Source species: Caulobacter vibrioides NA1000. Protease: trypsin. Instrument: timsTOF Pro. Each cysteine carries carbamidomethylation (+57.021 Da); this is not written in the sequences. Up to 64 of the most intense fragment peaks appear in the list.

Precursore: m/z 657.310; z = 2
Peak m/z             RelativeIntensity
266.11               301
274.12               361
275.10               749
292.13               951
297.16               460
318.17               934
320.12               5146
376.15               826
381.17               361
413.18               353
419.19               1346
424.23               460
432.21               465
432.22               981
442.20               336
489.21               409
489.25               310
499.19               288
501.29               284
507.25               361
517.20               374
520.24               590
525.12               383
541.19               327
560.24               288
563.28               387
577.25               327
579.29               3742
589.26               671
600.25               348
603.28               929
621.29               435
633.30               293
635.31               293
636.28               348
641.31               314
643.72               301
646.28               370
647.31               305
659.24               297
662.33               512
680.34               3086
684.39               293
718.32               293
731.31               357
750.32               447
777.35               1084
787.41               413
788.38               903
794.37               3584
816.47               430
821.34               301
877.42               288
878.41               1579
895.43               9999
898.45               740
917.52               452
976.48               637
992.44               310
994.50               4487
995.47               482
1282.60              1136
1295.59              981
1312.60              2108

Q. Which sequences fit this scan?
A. DGFVTNTFNGNK (0.99)

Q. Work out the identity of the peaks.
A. {"a3": 292.13, "y3": 318.17, "b3": 320.12, "b4": 419.19, "y4": 432.22, "b5": 520.24, "y5": 579.29, "y6-H2O": 662.33, "y6": 680.34, "b7-NH3": 718.32, "y7-NH3": 777.35, "y7": 794.37, "y8-H2O": 877.42, "y8-NH3": 878.41, "y8": 895.43, "y9-H2O": 976.48, "y9": 994.50}

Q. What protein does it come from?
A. TonB-dependent receptor (CCNA_03263, A0A0H3CCQ2), residues 211 to 222.

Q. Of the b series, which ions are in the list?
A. b3, b4 and b5.

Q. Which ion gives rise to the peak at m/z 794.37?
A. m/z 794.37 is y7: the last 7 residues (NTFNGNK), charge 1+.

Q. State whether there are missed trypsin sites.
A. No missed cleavages.